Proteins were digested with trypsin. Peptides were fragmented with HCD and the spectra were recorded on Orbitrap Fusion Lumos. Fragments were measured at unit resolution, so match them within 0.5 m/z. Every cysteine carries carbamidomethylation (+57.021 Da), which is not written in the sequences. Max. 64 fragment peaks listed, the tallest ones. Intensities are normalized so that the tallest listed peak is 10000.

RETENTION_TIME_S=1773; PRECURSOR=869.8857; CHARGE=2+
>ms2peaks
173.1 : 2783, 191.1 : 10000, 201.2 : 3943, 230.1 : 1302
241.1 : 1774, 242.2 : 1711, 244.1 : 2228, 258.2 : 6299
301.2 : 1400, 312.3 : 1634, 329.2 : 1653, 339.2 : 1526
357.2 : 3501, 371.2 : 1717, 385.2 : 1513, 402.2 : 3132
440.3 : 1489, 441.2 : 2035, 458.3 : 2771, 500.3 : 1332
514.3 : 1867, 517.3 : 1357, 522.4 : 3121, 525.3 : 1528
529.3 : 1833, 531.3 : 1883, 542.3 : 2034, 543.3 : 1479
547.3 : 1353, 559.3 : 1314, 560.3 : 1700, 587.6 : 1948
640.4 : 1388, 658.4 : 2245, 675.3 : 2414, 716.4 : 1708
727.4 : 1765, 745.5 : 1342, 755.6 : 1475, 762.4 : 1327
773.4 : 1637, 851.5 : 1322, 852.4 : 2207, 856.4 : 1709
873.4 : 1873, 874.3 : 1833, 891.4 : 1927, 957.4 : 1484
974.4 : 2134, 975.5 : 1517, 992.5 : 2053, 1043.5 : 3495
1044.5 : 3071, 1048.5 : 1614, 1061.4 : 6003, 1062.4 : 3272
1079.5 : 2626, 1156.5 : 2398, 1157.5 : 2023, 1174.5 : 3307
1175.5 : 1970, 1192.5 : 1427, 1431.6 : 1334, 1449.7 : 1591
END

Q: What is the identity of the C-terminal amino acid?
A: Alanine (A).

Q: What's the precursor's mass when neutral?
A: Result 1737.757 Da; calc: (m/z − 1.00728) × 2.

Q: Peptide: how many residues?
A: The peptide has 17 residues.

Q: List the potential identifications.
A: ASNEGTDSETSIQEVTA (confidence 99%)

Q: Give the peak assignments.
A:
191.1 y(2)
547.3 y(5)
402.2 b(4)
560.3 b(6)
675.3 b(7)
762.4 b(8)
891.4 b(9)
992.5 b(10)
1079.5 b(11)
1192.5 b(12)
1449.7 b(14)
173.1 y(2)-H2O
529.3 y(5)-H2O
385.2 b(4)-NH3
441.2 b(5)-H2O
542.3 b(6)-H2O
658.4 b(7)-NH3
873.4 b(9)-H2O
974.4 b(10)-H2O
1061.4 b(11)-H2O
1174.5 b(12)-H2O
1431.6 b(14)-H2O
1062.4 b(11)-H2O isotope